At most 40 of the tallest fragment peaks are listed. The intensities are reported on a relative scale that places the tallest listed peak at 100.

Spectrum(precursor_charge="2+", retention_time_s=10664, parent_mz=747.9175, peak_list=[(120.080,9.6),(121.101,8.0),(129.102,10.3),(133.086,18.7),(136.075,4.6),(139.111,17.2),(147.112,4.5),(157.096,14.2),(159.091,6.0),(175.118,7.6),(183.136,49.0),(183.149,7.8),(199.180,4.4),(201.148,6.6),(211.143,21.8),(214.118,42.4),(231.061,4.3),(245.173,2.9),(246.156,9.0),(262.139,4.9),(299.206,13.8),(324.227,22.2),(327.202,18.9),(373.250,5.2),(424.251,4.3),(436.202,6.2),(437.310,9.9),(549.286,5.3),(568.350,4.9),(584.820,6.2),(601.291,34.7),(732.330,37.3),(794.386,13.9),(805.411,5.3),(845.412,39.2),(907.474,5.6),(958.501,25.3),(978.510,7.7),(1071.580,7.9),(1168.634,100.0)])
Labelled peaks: 175.118 -> y1 +R, 246.156 -> y2 +A, 601.291 -> y5 +PEE, 732.330 -> y6 +M, 845.412 -> y7 +L, 958.501 -> y8 +L, 1071.580 -> y9 +L, 1168.634 -> y10 +P, 584.820 -> y10^2, 157.096 -> b1 +(carb)-L, 214.118 -> b2 +G, 327.202 -> b3 +L, 424.251 -> b4 +P, 129.102 -> a1, 299.206 -> a3, 183.149 -> int. LP-CO, 211.143 -> int. LP, 324.227 -> int. LPL, 437.310 -> int. LPLL, 568.350 -> int. PLLLM
Peptide call: (carb)-LGLPLLLMPEEAR
Probability correct: 99%
Modifications: carbamylation on the N-terminus | Chemical formula: C67H115N17O19S | Monoisotopic mass: 1493.8276 Da | Mass error: -4.8 ppm | Matched intensity: 70% | Backbone bonds with an ion: 10 of 12 | Protein's organism: Homo sapiens

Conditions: The sample analysed here came from Homo sapiens. Recorded for this sample: run type: fraction series; strain: HEK293; material: cells; dose: 1 mg peptide; fraction: 01. The enzyme used for digestion was trypsin. Acquired with HCD fragmentation.